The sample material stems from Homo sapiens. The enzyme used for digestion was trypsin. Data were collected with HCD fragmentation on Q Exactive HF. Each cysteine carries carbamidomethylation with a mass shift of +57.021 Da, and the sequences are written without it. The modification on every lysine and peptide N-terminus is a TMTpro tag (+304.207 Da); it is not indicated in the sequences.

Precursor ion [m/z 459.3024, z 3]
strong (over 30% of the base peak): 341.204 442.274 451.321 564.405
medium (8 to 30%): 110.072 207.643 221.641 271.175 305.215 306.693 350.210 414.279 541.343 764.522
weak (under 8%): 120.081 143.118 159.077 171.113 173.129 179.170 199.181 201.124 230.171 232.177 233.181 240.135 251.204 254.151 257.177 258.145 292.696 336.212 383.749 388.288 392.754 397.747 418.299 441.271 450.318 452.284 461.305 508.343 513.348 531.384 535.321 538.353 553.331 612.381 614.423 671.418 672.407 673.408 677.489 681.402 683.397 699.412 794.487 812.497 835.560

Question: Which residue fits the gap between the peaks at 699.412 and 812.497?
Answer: They sit 113.085 apart, and that matches leucine or isoleucine (L/I) (residue mass 113.084).

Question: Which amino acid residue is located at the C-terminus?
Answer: That is lysine (K).

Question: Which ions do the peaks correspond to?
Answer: 110.072 is imm H; 143.118 is internal VA-CO; 159.077 is internal AS; 171.113 is internal VA; 173.129 is internal SL-CO; 201.124 is internal SL; 221.641 is b1++; 240.135 is internal VAS-H2O; 258.145 is internal VAS; 271.175 is b2++; 305.215 is cleaved tag; 306.693 is b3++; 341.204 is b4-H2O++; 350.210 is b4++; 397.747 is b5-H2O++; 414.279 is a1; 442.274 is b1; 451.321 is y1; 513.348 is a2; 541.343 is b2; 564.405 is y2; 612.381 is b3; 671.418 is a4; 677.489 is y3; 681.402 is b4-H2O; 699.412 is b4; 764.522 is y4; 794.487 is b5-H2O; 812.497 is b5; 835.560 is y5

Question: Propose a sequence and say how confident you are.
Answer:
1. HVASLIK (firm, 99%)

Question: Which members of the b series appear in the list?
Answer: b1, b2, b3, b4 and b5.

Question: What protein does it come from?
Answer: Aldehyde dehydrogenase 1A1 (ALDH1A1, P00352), residues 204 to 210.

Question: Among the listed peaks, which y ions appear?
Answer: y1, y2, y3, y4 and y5.